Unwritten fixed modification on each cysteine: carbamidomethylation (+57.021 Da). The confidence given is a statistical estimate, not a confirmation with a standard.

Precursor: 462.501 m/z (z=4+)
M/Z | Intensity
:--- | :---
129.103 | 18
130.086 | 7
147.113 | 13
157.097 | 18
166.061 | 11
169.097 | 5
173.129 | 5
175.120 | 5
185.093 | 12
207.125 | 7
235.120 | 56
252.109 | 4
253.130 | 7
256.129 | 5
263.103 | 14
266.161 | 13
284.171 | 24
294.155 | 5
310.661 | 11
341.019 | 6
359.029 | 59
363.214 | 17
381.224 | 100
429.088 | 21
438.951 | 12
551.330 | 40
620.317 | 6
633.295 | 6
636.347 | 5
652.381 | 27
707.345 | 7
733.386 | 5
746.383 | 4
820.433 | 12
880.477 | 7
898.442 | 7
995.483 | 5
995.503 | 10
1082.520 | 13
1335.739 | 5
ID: SPALHNSLFDLTGLPHK (prob. 0.99)
Monoisotopic mass: 1845.9737 Da
Explained intensity: 71%
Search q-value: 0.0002
Order taken from the database: S1-P2, L4-N6, G13-L14
Identified fragments: y(1)-H2O+ at 129.103, y(1)-NH3+ at 130.086, y(1)+ at 147.113, a(2)+ at 157.097, int(PA) at 169.097, b(2)+ at 185.093, int(PH-CO) at 207.125, int(PH) at 235.120, int(HN) at 252.109, b(3)+ at 256.129, int(FD) at 263.103, y(2)-H2O+ at 266.161, y(2)+ at 284.171, b(6)++ at 310.661, y(3)-H2O+ at 363.214, y(3)+ at 381.224, y(5)+ at 551.330, b(6)+ at 620.317, y(6)+ at 652.381, b(7)+ at 707.345, b(8)+ at 820.433, y(8)+ at 880.477, b(10)+ at 1082.520

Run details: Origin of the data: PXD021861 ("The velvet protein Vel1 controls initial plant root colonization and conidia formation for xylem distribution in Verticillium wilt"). Species sampled: Verticillium dahliae JR2. Sample details: strain: JR2; material: mycelium; medium: potato dextrose medium; time: 72 h growth; extract: GFP-Trap affinity pull-down. Digestion was done with trypsin. Which instrument? Q Exactive HF. Charge deconvolution was applied to those fragments whose charge was readable.